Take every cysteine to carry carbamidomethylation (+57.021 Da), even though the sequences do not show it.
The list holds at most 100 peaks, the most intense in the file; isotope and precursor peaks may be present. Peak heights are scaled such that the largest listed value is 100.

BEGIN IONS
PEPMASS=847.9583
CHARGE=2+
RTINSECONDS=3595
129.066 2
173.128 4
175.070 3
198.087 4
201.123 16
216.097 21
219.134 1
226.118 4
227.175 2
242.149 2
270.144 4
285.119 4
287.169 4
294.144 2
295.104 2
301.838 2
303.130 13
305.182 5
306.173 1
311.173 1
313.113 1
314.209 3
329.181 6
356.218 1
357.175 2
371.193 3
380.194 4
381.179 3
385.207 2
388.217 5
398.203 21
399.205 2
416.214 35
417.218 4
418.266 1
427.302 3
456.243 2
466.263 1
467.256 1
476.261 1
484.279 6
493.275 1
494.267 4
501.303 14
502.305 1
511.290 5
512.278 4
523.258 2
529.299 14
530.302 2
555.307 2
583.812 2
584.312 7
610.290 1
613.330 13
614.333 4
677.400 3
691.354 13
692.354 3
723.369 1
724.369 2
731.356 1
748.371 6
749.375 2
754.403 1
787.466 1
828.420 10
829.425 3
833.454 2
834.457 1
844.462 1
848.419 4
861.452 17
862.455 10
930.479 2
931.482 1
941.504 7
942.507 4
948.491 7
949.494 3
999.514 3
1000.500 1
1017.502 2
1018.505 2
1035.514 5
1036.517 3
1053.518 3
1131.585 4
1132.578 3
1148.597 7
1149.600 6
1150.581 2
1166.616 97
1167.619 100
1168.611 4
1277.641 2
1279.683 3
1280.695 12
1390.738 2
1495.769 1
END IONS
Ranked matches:
* LSSQIPQLSQHGISSL: 90%
Modifications: none | Molecular formula: C73H123N21O25 | Calculated monoisotopic mass: 1693.8999 Da | Bond coverage: 7 of 15 | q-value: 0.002 | Specificity: one end was not made by the enzyme | Order not fixed by the main ion series: L1-S2, S3-Q4, P6-Q7, S9-Q10, H11-S14, S15-L16
Fragment matches: 1167.619 [y(11)+i], 1166.616 [y(11)], 416.214 [b(4)], 216.097 [int SQ], 398.203 [b(4)-H2O], 201.123 [b(2)], 529.299 [b(5)], 501.303 [a(5)], 303.130 [int SSQ], 613.330 [y(6)], 691.354 [int PQLSQH], 828.420 [y(8)], 941.504 [y(9)], 1148.597 [y(11)-H2O], 329.181 [int SQI], 1149.600 [y(11)-H2O+i], 388.217 [a(4)], 511.290 [b(5)-H2O], 173.128 [a(2)], 198.087 [int SQ-H2O], 942.507 [y(9)+i], 270.144 [b(3)-H2O], 226.118 [int PQ], 417.218 [b(4)+i], 285.119 [int SSQ-H2O], 614.333 [y(6)+i], 175.070 [int SS], 692.354 [int PQLSQH+i], 829.425 [y(8)+i], 724.369 [y(7)-NH3], 583.812 [y(11)(2+)], 242.149 [int QI], 399.205 [b(4)-H2O+i], 530.302 [b(5)+i], 1390.738 [y(13)-NH3], 311.173 [int SQI-H2O], 754.403 [b(7)], 502.305 [a(5)+i], 219.134 [y(2)]

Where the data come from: The sample comes from Sordaria macrospora. Conditions of this sample: strain: R19027 (wild type); genotype: wild type; genome: PRJNA391581; material: mycelium; time: 7 days; medium: BMM liquid medium; method: trypsin digestion, pH 8. Digestion protease: trypsin.